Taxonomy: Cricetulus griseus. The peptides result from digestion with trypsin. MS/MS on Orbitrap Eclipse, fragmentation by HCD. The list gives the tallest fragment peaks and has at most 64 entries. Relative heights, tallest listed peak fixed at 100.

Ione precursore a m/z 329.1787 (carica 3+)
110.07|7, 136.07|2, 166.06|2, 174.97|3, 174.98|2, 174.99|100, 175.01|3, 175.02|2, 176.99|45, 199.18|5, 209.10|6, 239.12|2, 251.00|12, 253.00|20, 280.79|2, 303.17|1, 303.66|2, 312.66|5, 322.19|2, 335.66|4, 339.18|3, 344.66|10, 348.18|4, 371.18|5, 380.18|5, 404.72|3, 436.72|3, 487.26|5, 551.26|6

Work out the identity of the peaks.
- 551.26: y4
- 344.66: y5(2+)
- 380.18: y6(2+)
- 436.72: y7(2+)
- 487.26: y4-64
- 312.66: y5-64(2+)
- 335.66: y5-18(2+)
- 348.18: y6-64(2+)
- 371.18: y6-18(2+)
- 404.72: y7-64(2+)
- 199.18: a2
- 110.07: H immonium

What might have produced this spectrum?
* IIAHTQM(ox)R (confidence 99%)

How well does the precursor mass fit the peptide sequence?
With a calculated m/z of 329.1798, the error comes to -3.3 ppm.

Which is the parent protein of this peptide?
Large ribosomal subunit protein uL3 (Rpl3, A0A8C2MUL9), residues 163 to 170.